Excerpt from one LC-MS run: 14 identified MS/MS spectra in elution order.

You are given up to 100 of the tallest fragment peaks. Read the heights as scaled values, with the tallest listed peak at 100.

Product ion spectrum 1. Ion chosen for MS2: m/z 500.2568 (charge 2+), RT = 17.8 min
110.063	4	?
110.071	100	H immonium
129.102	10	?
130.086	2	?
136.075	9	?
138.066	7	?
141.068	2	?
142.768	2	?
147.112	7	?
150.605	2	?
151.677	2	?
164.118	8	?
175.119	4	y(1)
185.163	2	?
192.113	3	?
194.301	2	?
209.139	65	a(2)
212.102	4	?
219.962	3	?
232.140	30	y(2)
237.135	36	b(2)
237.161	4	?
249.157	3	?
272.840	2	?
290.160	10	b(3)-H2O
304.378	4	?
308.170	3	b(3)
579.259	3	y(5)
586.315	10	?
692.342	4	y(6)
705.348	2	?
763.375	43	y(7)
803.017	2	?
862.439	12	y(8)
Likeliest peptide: HVALMTDGR
Confidence: 0.99
Next best: -
Monoisotopic mass: 998.4967 Da; Cleavages seen: 6 of 8

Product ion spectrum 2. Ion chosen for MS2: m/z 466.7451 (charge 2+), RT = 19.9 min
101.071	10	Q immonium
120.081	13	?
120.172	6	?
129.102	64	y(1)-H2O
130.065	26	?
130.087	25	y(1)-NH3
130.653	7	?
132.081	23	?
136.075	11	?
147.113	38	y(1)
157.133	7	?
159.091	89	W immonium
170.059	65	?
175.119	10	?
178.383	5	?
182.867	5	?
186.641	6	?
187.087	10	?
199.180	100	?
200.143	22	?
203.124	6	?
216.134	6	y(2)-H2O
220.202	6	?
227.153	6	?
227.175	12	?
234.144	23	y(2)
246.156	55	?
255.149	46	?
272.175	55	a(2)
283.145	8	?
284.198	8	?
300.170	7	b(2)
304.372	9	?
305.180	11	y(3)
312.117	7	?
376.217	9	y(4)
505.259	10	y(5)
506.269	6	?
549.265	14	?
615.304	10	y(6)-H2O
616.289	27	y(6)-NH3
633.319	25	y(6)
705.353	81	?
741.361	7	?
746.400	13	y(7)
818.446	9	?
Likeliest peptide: WLQEAASK
Confidence: 0.99
Next best: -
Monoisotopic mass: 931.4763 Da; Cleavages seen: 7 of 7

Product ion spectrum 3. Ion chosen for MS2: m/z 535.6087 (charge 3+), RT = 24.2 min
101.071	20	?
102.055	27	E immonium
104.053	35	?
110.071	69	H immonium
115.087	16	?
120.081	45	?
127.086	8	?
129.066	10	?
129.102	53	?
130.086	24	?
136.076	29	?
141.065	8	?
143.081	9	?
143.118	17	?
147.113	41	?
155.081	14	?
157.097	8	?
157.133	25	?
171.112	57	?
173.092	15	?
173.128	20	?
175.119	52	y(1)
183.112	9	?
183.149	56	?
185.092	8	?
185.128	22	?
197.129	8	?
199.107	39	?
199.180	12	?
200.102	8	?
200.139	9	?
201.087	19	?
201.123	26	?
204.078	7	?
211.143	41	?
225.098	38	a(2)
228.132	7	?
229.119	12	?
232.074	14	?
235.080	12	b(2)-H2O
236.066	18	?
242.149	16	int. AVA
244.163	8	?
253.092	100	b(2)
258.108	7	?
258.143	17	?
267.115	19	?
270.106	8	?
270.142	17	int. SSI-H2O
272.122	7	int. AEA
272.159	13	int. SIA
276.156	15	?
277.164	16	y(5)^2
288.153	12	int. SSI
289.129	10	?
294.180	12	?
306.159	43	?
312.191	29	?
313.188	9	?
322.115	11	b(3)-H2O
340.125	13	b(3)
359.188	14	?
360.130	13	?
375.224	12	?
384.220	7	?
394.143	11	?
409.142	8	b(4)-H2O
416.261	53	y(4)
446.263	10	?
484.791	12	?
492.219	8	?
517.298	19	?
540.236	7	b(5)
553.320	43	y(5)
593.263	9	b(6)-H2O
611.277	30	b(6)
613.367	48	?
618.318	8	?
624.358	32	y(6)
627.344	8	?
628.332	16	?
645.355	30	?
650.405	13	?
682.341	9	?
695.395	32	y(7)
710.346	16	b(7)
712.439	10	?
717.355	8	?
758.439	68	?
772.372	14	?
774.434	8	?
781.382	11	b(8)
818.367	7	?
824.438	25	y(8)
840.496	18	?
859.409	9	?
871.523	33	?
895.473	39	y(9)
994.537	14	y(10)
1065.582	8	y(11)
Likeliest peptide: DHSSIAVAEAAHGLAR
Confidence: 0.99
Next best: -
Monoisotopic mass: 1603.8067 Da; Cleavages seen: 11 of 15

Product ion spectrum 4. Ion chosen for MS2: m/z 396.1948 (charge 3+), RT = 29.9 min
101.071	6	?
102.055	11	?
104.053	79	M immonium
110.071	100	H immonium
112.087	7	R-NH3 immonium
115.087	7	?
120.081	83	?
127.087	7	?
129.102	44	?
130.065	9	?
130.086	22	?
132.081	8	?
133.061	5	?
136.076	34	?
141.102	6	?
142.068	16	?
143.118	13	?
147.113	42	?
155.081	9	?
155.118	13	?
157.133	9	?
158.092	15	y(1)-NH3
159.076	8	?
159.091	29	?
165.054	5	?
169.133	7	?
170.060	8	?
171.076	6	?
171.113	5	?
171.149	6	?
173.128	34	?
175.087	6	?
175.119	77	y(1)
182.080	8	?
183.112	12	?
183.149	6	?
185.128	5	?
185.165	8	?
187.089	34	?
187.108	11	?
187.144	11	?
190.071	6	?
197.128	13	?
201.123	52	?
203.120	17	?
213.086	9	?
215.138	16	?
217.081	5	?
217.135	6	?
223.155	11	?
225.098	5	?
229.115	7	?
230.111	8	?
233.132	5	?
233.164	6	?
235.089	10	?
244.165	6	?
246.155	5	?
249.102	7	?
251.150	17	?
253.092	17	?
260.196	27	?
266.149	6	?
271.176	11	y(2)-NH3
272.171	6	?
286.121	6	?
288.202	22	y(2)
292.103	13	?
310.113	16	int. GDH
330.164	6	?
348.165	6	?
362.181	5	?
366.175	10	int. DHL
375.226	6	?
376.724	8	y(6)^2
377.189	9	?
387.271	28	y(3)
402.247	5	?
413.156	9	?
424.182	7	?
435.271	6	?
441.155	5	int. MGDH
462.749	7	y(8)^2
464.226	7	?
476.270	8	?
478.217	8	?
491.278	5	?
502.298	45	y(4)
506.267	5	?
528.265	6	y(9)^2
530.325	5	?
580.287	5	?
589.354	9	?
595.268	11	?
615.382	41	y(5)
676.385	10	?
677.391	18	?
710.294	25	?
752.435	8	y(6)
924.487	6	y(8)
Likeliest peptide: MMGDHLDVLR
Confidence: 0.99
Next best: -
Monoisotopic mass: 1185.5634 Da; Cleavages seen: 8 of 9

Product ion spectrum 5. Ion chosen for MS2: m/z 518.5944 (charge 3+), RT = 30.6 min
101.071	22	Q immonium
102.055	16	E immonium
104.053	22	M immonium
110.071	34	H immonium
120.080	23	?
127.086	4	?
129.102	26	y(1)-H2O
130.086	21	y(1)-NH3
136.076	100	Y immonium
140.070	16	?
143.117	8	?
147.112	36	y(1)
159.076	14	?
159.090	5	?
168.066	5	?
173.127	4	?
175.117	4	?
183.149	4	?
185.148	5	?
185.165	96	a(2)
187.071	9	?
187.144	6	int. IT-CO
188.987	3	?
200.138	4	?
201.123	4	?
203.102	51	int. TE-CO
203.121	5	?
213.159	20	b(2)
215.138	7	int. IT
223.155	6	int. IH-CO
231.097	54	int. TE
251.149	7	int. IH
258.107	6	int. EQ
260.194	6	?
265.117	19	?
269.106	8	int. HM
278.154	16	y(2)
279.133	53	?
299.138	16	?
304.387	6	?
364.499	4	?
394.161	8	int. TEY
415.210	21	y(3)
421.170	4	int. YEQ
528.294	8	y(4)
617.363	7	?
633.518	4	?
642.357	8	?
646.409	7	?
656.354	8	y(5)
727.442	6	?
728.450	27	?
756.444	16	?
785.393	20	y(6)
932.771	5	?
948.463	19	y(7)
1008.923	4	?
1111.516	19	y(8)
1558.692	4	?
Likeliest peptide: VITEYYEQIHMK
Confidence: 0.99
Next best: -
Monoisotopic mass: 1552.7596 Da; Cleavages seen: 9 of 11

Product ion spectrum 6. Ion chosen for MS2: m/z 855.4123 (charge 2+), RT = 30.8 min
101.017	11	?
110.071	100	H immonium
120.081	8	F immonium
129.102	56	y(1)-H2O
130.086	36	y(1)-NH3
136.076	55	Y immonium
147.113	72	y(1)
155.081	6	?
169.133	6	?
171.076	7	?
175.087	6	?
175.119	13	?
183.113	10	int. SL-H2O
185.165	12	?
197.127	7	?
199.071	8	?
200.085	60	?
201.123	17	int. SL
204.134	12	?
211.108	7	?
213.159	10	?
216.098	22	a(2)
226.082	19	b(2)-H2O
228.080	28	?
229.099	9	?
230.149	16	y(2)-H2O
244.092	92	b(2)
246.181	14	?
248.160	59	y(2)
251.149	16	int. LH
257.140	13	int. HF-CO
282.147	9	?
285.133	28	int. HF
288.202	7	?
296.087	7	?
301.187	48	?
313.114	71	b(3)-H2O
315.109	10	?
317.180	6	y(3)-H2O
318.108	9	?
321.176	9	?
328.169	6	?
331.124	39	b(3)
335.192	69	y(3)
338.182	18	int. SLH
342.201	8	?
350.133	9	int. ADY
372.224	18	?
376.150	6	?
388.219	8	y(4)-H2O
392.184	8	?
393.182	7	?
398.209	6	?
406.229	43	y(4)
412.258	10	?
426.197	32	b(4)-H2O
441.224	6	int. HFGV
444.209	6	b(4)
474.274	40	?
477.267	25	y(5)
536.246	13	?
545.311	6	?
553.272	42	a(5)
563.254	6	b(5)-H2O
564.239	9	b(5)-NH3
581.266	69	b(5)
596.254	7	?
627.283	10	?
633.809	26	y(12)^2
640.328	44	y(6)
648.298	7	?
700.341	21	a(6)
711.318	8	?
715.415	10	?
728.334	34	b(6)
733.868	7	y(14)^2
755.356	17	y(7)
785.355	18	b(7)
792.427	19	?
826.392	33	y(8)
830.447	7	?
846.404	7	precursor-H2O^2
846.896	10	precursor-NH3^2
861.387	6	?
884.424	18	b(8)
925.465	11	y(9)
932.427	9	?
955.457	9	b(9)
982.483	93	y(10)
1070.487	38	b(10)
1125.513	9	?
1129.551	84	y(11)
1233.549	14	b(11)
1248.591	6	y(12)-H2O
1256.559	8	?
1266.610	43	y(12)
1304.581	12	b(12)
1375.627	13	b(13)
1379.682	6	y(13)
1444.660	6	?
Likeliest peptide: NESLHFGVADYAASTK
Confidence: 0.99
Next best: -
Monoisotopic mass: 1708.8057 Da; Cleavages seen: 14 of 15

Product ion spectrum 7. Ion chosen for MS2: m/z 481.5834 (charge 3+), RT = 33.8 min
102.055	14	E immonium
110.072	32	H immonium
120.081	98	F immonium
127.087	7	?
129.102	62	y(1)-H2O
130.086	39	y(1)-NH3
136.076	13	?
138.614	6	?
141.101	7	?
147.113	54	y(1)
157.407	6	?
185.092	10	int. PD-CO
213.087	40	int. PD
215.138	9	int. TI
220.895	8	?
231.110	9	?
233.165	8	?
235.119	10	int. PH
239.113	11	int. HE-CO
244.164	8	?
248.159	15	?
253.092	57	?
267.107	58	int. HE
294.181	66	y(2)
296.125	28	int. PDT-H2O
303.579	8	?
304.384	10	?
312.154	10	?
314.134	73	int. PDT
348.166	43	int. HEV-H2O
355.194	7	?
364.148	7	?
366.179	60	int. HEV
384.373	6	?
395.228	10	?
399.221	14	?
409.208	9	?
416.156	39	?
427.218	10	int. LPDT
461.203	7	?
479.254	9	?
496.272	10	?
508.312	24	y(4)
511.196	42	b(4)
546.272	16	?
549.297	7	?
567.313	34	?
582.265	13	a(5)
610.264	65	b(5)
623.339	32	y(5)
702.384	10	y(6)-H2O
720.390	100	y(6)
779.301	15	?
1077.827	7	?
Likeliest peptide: M(ox)PHEVLPDTIFK
Confidence: 0.98
Next best: -
Monoisotopic mass: 1441.7275 Da; Cleavages seen: 7 of 11

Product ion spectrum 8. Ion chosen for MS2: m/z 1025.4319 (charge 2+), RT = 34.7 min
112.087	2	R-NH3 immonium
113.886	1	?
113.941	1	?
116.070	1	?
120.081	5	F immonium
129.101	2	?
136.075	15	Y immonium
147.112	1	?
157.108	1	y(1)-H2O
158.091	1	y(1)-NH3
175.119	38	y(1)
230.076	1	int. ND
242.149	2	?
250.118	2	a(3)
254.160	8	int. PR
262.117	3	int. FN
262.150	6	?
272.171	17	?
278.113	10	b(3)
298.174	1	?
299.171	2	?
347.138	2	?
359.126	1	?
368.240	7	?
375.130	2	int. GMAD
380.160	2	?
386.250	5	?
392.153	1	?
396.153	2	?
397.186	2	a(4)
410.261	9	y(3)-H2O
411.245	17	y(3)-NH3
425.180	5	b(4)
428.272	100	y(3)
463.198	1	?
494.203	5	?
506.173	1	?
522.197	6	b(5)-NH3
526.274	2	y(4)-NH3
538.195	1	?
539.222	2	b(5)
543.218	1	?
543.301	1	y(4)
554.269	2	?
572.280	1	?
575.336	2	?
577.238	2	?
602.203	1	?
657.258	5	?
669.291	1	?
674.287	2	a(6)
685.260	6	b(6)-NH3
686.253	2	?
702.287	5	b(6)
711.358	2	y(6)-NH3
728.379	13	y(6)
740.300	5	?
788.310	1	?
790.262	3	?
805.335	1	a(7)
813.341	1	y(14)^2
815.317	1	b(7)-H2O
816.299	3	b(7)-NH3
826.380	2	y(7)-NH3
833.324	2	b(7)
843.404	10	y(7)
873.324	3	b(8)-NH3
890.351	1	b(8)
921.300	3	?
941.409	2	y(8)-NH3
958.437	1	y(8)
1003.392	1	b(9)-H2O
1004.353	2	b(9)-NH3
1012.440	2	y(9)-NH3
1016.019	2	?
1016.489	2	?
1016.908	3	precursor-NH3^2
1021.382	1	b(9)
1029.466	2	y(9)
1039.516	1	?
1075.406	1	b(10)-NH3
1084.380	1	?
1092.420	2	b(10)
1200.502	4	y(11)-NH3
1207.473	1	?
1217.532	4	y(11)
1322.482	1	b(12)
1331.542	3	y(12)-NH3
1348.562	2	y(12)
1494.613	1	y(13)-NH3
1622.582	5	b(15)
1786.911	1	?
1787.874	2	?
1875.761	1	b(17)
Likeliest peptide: GGYFNYMGMADDANDPRR
Confidence: 0.99
Next best: -
Monoisotopic mass: 2048.8469 Da; Cleavages seen: 13 of 17

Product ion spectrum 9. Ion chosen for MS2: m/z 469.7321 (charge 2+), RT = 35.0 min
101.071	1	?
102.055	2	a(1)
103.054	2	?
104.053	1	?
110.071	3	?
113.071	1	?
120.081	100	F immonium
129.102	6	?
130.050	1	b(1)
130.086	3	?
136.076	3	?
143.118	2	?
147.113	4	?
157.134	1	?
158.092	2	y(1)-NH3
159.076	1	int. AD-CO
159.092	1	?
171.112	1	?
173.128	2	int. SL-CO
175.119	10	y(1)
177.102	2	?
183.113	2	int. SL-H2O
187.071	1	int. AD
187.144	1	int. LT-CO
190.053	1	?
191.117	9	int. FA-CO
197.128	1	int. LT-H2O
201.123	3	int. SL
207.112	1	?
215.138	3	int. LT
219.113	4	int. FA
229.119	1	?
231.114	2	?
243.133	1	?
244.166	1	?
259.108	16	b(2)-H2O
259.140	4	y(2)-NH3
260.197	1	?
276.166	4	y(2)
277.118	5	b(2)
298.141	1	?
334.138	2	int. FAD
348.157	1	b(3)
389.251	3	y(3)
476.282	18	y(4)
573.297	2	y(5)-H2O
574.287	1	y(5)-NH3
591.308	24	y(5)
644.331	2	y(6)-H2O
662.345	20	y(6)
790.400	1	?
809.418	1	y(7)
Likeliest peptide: (ac)-SFADSLTR
Confidence: 0.99
Next best: -
Monoisotopic mass: 937.4505 Da; Cleavages seen: 7 of 7

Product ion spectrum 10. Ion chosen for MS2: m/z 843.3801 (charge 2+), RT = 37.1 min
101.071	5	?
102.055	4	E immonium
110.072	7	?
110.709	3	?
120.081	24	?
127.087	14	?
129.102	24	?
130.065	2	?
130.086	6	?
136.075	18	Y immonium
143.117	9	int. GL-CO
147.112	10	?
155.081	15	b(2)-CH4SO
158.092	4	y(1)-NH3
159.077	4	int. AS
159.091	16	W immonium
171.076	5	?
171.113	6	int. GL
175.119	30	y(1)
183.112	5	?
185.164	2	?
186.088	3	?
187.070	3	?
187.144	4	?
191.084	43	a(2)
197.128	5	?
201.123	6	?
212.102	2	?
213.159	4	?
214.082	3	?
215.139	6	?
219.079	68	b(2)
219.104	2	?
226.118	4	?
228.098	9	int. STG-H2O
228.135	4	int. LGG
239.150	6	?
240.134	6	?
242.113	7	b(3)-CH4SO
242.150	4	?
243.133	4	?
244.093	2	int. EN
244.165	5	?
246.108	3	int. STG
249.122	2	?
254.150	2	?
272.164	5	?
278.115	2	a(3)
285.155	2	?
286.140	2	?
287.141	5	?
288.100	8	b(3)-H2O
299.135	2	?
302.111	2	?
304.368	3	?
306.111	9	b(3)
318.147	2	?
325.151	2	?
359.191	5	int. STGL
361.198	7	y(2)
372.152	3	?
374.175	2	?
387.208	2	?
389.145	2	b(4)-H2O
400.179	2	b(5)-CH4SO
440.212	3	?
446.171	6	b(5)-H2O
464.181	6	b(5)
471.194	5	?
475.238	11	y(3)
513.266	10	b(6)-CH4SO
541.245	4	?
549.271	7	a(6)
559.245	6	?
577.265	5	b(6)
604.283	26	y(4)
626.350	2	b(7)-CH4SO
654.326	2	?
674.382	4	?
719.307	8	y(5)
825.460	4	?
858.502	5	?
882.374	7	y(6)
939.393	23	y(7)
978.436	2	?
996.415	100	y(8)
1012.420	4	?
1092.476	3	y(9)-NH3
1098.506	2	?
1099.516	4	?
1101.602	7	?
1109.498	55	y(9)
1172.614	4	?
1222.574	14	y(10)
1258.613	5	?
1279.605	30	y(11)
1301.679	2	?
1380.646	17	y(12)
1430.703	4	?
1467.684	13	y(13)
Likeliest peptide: M(ox)ASTGLLGGYDENWR
Confidence: 0.99
Next best: -
Monoisotopic mass: 1684.7515 Da; Cleavages seen: 13 of 14

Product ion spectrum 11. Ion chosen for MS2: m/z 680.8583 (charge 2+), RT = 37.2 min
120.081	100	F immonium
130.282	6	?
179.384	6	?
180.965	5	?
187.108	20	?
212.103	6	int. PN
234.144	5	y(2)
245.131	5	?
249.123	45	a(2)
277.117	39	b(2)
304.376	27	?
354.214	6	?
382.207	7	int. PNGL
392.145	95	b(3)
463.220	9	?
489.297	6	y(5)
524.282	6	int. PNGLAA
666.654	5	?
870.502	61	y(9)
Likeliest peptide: FEDVPNGLAALSK
Confidence: 0.90
Next best: -
Monoisotopic mass: 1359.7034 Da; Cleavages seen: 5 of 12

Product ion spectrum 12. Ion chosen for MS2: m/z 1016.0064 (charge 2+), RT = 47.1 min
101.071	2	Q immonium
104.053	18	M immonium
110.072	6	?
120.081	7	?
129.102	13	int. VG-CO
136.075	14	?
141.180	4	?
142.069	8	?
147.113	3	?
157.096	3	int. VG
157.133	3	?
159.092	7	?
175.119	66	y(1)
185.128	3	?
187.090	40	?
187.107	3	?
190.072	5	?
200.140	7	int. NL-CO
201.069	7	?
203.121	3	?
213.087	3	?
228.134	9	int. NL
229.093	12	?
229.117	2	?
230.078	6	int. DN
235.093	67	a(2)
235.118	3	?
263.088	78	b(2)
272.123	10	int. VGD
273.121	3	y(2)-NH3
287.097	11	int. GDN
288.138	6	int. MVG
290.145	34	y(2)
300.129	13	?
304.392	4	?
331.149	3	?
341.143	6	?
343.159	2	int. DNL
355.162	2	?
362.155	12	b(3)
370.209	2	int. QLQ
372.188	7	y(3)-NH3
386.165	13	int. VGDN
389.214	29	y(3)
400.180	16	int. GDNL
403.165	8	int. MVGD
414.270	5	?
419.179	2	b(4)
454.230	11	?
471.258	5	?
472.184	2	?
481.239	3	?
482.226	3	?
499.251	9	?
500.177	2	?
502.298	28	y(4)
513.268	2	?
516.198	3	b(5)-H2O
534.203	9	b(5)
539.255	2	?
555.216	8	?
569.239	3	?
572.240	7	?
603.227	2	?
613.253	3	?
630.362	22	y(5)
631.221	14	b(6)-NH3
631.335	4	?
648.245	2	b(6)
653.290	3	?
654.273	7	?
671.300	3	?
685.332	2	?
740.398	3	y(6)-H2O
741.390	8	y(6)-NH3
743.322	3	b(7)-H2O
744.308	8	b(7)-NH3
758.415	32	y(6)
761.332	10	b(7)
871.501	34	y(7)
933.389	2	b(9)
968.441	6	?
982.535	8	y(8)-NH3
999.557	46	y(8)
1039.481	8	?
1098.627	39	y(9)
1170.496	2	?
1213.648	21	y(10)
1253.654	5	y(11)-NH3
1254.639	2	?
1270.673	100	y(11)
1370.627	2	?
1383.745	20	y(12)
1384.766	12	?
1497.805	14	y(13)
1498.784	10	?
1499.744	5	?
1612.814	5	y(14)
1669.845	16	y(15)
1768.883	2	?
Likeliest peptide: MMVGDNLGDVQLQQLVDR
Confidence: 0.99
Next best: -
Monoisotopic mass: 2029.9925 Da; Cleavages seen: 16 of 17

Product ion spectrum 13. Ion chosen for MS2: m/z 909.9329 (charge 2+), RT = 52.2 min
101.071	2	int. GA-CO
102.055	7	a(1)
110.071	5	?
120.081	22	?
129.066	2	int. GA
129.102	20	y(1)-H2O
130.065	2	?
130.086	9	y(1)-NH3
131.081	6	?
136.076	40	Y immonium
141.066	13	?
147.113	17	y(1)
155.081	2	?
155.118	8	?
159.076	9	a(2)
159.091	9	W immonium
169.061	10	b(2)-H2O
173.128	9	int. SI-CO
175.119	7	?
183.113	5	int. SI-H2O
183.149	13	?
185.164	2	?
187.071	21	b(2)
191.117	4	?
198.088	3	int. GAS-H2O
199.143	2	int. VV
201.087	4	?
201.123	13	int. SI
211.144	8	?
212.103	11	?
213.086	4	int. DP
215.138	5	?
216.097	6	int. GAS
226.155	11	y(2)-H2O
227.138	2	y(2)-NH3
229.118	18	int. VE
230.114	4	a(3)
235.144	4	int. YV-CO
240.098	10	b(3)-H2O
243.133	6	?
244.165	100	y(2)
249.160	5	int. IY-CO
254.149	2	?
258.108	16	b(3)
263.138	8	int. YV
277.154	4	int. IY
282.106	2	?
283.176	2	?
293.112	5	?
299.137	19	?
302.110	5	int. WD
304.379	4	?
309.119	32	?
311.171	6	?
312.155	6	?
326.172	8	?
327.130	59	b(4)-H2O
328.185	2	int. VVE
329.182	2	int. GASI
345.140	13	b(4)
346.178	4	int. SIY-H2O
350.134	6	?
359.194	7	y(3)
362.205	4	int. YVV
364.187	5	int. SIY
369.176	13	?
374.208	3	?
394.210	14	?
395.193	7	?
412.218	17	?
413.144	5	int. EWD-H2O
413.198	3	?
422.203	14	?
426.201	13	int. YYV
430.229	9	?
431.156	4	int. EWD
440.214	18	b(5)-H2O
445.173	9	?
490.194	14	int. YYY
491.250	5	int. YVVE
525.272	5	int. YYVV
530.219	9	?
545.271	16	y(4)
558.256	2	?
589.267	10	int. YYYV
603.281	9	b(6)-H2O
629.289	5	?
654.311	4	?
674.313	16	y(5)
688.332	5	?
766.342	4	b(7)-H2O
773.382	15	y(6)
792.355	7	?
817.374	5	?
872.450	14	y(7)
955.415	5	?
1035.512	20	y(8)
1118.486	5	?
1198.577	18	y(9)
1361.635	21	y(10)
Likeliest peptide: EGASIYYYVVEWDPK
Confidence: 0.99
Next best: -
Monoisotopic mass: 1817.8512 Da; Cleavages seen: 13 of 14

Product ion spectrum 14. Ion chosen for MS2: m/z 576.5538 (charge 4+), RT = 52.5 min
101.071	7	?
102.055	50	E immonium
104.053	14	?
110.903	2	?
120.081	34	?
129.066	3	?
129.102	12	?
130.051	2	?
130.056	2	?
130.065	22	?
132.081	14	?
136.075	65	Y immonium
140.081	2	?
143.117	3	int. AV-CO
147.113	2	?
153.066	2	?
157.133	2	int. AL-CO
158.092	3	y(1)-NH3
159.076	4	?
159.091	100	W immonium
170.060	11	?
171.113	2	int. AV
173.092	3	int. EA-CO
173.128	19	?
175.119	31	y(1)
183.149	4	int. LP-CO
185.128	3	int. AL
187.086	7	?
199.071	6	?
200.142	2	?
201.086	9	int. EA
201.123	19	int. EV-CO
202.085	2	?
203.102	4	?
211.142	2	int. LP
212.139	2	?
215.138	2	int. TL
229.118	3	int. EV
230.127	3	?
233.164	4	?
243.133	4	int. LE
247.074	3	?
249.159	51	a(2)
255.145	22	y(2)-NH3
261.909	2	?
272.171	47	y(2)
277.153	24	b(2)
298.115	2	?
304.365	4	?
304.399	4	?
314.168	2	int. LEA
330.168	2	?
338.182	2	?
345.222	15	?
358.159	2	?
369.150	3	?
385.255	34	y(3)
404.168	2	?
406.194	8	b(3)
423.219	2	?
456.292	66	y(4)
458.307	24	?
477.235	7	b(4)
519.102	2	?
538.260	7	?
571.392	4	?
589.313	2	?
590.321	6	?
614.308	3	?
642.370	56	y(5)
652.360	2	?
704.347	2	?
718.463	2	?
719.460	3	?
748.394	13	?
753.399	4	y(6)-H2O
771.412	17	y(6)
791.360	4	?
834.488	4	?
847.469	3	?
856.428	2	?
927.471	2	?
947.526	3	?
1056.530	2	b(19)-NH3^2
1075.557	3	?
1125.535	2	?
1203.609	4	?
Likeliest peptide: YLEAVKEVADAETLEWALPR
Confidence: 0.90
Next best: -
Monoisotopic mass: 2302.1845 Da; Cleavages seen: 9 of 19

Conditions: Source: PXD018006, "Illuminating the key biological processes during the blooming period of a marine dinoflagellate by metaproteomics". The sample was obtained from Prorocentrum donghaiense. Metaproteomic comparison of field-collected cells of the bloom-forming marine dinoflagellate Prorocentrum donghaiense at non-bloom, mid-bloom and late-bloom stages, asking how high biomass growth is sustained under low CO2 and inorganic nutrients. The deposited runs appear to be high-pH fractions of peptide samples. Cleavage enzyme: trypsin. The peptide ions were fragmented by HCD; the mass spectrometer was Q Exactive HF.